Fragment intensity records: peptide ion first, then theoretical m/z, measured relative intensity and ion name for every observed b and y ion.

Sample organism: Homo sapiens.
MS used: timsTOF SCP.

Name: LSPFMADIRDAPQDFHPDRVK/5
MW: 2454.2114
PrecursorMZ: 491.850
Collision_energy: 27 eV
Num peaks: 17
298.176 17 b3
307.685 30 y5(2+)
376.214 42 y6(2+)
402.282 23 y3
445.245 21 b4
449.748 65 y7(2+)
507.262 39 y8(2+)
517.309 17 y4
571.291 32 y9(2+)
576.285 9 b5
614.362 100 y5
619.817 37 y10(2+)
655.336 30 y11(2+)
751.421 22 y6
898.489 10 y7
921.436 27 b16(2+)
1013.516 7 y8

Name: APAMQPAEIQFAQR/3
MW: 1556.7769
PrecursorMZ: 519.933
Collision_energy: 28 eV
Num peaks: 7
325.174 62 y5(2+)
499.233 59 b5
521.283 100 y4
649.342 38 y5
667.323 59 b7
796.366 53 b8
891.468 33 y7

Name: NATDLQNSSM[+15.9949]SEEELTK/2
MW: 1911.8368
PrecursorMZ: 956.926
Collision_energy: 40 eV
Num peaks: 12
287.135 26 b3
361.245 59 y3
402.162 41 b4
515.246 100 b5
619.330 45 y5
643.305 73 b6
748.372 29 y6
835.404 45 y7
844.380 68 b8
982.440 7 y8
1069.472 39 y9
1156.504 40 y10

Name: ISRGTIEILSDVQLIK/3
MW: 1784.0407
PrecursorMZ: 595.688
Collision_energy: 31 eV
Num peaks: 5
501.340 83 y4
628.378 100 b6
757.420 50 b7
802.467 82 y7
870.504 68 b8

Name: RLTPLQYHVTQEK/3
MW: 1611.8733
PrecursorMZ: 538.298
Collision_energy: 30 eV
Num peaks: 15
291.192 83 b5(2+)
355.221 85 b6(2+)
371.198 73 y6(2+)
371.240 96 b3
404.214 58 y3
505.262 63 y4
505.283 100 b8(2+)
554.817 67 b9(2+)
581.377 57 b5
604.330 44 y5
605.341 88 b10(2+)
709.436 90 b6
741.389 35 y6
872.499 80 b7
904.452 75 y7

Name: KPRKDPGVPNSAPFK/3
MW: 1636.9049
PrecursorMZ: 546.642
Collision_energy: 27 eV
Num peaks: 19
294.181 11 y2
313.193 27 b5(2+)
380.703 34 y7(2+)
390.230 35 b7(2+)
391.234 12 y3
439.764 100 b8(2+)
462.271 20 y4
488.290 12 b9(2+)
507.274 22 y10(2+)
549.303 2 y5
624.346 18 b12(2+)
625.378 17 b5
663.346 13 y6
746.407 15 b14(2+)
755.412 13 y14(2+)
760.399 68 y7
859.467 4 y8
878.521 46 b8
1013.541 10 y10

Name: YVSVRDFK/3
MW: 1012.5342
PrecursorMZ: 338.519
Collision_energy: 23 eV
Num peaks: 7
294.181 54 y2
376.208 6 y6(2+)
409.208 64 y3
425.743 100 y7(2+)
565.309 40 y4
664.378 25 y5
751.410 50 y6

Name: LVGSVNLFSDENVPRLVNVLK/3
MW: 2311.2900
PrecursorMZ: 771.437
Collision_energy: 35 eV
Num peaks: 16
270.181 64 b3
357.213 64 b4
469.811 86 y8(2+)
570.325 74 b6
640.888 94 y11(2+)
683.409 55 b7
741.917 95 y13(2+)
815.452 100 y14(2+)
871.994 98 y15(2+)
929.015 64 y16(2+)
938.615 51 y8
977.523 64 b18(2+)
978.549 83 y17(2+)
1022.065 65 y18(2+)
1050.576 79 y19(2+)
1275.622 32 b12

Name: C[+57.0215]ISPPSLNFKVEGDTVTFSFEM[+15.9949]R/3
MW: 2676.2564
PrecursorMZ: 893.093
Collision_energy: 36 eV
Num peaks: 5
343.152 73 y5(2+)
772.874 100 b14(2+)
961.951 56 y16(2+)
1062.009 77 y18(2+)
1110.536 74 y19(2+)

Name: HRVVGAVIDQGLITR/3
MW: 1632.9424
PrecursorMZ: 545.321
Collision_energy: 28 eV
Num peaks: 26
246.656 38 b4(2+)
276.167 37 y2
310.685 33 b6(2+)
344.211 20 y6(2+)
360.219 100 b7(2+)
389.251 27 y3
401.725 36 y7(2+)
416.761 52 b8(2+)
458.267 42 y8(2+)
474.275 43 b9(2+)
492.304 33 b4
502.335 42 y4
538.304 35 b10(2+)
549.326 38 b5
559.356 39 y5
566.815 39 b11(2+)
620.363 40 b6
621.364 31 y12(2+)
687.415 35 y6
719.431 83 b7
802.442 51 y7
832.515 24 b8
915.526 22 y8
947.542 17 b9
1014.594 21 y9
1075.601 16 b10

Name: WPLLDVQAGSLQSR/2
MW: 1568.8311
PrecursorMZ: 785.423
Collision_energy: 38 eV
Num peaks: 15
390.210 37 y3
397.223 61 b3
503.294 51 y4
510.307 19 b4
590.326 50 y5
625.334 36 b5
647.347 65 y6
718.384 41 y7
724.403 32 b6
846.443 30 y8
852.461 28 b7
945.511 100 y9
1060.538 43 y10
1173.622 41 y11
1286.706 21 y12

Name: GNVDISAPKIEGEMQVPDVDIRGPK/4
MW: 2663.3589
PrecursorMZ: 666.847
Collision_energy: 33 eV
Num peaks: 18
301.187 49 y3
386.167 79 b4
498.280 96 b10(2+)
498.777 79 y9(2+)
499.251 54 b5
570.372 37 y5
586.283 100 b6
612.341 67 y11(2+)
655.833 44 b13(2+)
677.861 57 y12(2+)
685.399 57 y6
770.893 38 y14(2+)
784.468 38 y7
899.495 51 y8
995.552 31 b10
996.547 47 y9
1004.530 60 y18(2+)
1095.616 21 y10